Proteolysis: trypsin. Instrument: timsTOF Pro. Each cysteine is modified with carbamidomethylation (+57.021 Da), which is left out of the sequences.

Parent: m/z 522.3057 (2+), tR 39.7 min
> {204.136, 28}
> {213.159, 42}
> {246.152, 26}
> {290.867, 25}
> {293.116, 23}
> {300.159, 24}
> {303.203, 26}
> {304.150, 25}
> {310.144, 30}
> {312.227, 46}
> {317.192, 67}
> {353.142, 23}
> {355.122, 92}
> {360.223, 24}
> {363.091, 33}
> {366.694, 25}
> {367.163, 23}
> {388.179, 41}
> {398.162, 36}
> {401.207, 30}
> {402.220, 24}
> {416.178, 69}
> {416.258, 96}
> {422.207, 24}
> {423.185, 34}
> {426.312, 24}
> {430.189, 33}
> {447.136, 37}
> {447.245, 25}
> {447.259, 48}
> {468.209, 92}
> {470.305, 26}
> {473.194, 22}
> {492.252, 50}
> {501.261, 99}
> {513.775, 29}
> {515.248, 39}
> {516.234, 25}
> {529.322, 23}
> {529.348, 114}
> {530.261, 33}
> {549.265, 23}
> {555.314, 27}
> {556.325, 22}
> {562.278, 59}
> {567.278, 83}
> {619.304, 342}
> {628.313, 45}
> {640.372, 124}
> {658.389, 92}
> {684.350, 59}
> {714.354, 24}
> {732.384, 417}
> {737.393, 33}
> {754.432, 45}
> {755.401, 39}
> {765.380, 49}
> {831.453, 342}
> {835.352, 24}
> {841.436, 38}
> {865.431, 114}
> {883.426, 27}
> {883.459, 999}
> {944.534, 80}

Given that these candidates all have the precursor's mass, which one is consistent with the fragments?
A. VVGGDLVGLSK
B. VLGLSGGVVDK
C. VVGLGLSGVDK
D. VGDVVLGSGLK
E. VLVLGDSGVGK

Selected: E, VLVLGDSGVGK. Matched ions (b and y): 2 for A, 4 for B, 1 for C, 2 for D and 12 for E.

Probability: 99%
Fragment matches:
y2: 204.136
y3: 303.203
y4: 360.223
y5: 447.259
y6: 562.278
y7: 619.304
y8: 732.384
y8++: 366.694
y9: 831.453
y10: 944.534
b2: 213.159
b3: 312.227